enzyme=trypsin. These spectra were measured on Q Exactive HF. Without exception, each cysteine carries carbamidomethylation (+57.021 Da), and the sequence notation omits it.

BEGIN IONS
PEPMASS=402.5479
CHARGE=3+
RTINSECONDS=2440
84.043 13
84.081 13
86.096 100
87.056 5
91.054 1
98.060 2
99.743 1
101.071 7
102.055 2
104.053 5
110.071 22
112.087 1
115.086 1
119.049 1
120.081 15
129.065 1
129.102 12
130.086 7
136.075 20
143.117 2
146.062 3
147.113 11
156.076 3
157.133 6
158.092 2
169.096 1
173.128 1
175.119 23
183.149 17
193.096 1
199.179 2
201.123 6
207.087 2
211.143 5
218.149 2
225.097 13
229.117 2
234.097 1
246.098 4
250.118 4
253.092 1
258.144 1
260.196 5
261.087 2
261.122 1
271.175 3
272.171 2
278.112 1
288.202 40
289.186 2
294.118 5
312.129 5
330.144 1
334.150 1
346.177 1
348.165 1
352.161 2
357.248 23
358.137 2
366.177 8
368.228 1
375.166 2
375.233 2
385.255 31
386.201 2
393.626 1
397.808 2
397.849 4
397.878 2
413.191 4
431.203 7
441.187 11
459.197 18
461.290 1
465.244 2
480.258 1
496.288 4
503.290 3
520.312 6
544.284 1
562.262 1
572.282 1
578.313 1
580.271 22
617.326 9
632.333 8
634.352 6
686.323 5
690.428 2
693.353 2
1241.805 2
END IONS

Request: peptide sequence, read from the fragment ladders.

From precursor m/z 402.5479 and charge 3+, the neutral mass comes to 1204.622 Da.

Series: y; read from: C-terminus; start: water plus a proton (19.018):
y1 147.113: +128.095 = K
y2 260.196: +113.083 = L/I
y3 357.248: +97.052 = P
y4 520.312: +163.064 = Y
y5 634.352: +114.040 = N
From the final y ion to the full peptide (MH+): 571.28 = a gap, not read here

The b series goes from the N-terminus, and its starting value is a proton (1.007):
b2 225.097: +224.090 = a gap that may be H + S (this step gives no order)
b3 312.129: +87.032 = S
b4 459.197: +147.068 = F
b5 572.282: +113.085 = L/I
b6 686.323: +114.041 = N

Combined: [gap 224.090]SFLNYPLK. These steps give only the mass of each gap. Each L may be isoleucine.

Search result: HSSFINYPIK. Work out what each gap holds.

HS accounts for the 224.090 gap (calc. 224.091).
Peptide mass: 1204.624 Da (calculated).

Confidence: near certain
Annotated peaks: K-NH3 immonium 84.081, L/I immonium 86.096, N immonium 87.056, H immonium 110.071, F immonium 120.081, y1-H2O 129.102, y1-NH3 130.086, Y immonium 136.075, y1 147.113, PI-CO internal 183.149, b2-H2O 207.087, PI internal 211.143, b2 225.097, NY-CO internal 250.118, y2 260.196, YP internal 261.122, NY internal 278.112, b3-H2O 294.118, b3 312.129, y3 357.248, NYP internal 375.166, a4 431.203, b4-H2O 441.187, b4 459.197, y4 520.312, a5 544.284, b5 572.282, y5-NH3 617.326, y5 634.352, b6 686.323